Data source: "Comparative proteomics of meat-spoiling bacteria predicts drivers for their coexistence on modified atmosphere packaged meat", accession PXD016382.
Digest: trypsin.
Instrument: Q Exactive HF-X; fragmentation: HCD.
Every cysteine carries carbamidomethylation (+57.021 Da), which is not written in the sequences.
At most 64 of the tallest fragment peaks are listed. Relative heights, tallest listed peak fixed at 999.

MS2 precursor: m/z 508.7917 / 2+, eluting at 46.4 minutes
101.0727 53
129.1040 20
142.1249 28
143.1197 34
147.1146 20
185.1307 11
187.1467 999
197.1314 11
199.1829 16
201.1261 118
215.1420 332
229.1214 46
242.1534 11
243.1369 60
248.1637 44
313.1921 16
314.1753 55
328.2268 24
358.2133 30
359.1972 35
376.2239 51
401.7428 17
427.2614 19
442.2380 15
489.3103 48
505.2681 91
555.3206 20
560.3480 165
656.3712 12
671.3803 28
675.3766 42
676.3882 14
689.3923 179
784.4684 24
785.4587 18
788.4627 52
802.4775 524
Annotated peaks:
147.1146 y1
505.2681 y5
675.3766 y7
788.4627 y8
229.1214 b2
129.1040 y1-H2O
201.1261 a2
Match: DILGIPSSSK
Chance of being right: 90%
Competing matches: none in contention
Mods: none
Elemental formula: C44H77N11O16
Theoretical neutral mass: 1015.5550 Da
Error: +13.6 ppm
Matched intensity: 12%
Neutral mass: 1015.569 Da
Stretches of unproven order: D1-I2, G4-I5, P6-S9